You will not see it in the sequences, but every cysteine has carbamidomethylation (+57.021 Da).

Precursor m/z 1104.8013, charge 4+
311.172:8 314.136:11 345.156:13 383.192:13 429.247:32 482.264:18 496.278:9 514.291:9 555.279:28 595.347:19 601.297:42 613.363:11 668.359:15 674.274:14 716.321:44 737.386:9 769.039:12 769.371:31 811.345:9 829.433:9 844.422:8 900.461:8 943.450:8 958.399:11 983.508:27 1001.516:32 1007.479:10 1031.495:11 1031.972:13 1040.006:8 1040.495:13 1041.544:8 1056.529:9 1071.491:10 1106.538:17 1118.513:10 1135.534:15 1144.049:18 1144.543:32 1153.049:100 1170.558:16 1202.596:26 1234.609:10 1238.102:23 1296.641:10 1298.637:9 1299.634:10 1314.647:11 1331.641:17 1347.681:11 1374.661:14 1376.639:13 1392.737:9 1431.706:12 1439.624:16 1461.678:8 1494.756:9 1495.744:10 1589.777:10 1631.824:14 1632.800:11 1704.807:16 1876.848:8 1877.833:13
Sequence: LGELTVTDATPESLQLSWAVPEGQFDHFLVQYKN[Deamidated]GDGQPK - 98%
Precursor error: +3.7 ppm
Matched intensity: 70%
Bond coverage: 21 of 39
Precursor neutral mass: 4415.176 Da
Peak annotations:
311.172 8 ?
314.136 11 int PES
345.156 13 int SWA
383.192 13 int VPEG
429.247 32 y4
482.264 18 ?
496.278 9 b5-H2O
514.291 9 b5
555.279 28 int PESLQ
595.347 19 b6-H2O
601.297 42 y6
613.363 11 b6
668.359 15 int PESLQL
674.274 14 ?
716.321 44 y7
737.386 9 ?
769.039 12 y20+++
769.371 31 y20+++ isotope
811.345 9 ?
829.433 9 b8
844.422 8 y8
900.461 8 b9
943.450 8 ?
958.399 11 ?
983.508 27 b10-H2O
1001.516 32 b10
1007.479 10 y9
1031.495 11 y18-NH3++
1031.972 13 ?
1040.006 8 y18++
1040.495 13 ?
1041.544 8 ?
1056.529 9 ?
1071.491 10 ?
1106.538 17 ?
1118.513 10 y10-NH3
1135.534 15 y10
1144.049 18 y20-H2O++
1144.543 32 y20-NH3++
1153.049 100 y20++
1170.558 16 ?
1202.596 26 y21++
1234.609 10 y11
1238.102 23 y22++
1296.641 10 b13-H2O
1298.637 9 ?
1299.634 10 ?
1314.647 11 b13
1331.641 17 ?
1347.681 11 y12
1374.661 14 y24++
1376.639 13 ?
1392.737 9 ?
1431.706 12 ?
1439.624 16 ?
1461.678 8 ?
1494.756 9 y13
1495.744 10 ?
1589.777 10 ?
1631.824 14 y14
1632.800 11 b30-NH3++
1704.807 16 ?
1876.848 8 ?
1877.833 13 ?

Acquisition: Source organism: Sus scrofa domesticus. Porcine hearts decellularized and processed to ECM hydrogel; bottom-up proteomics digestion; LC-MS/MS on Q Exactive HF. The sample: material: decellularized heart extracellular matrix hydrogel. Digestion enzyme: trypsin. MS/MS on Q Exactive HF, fragmentation by HCD.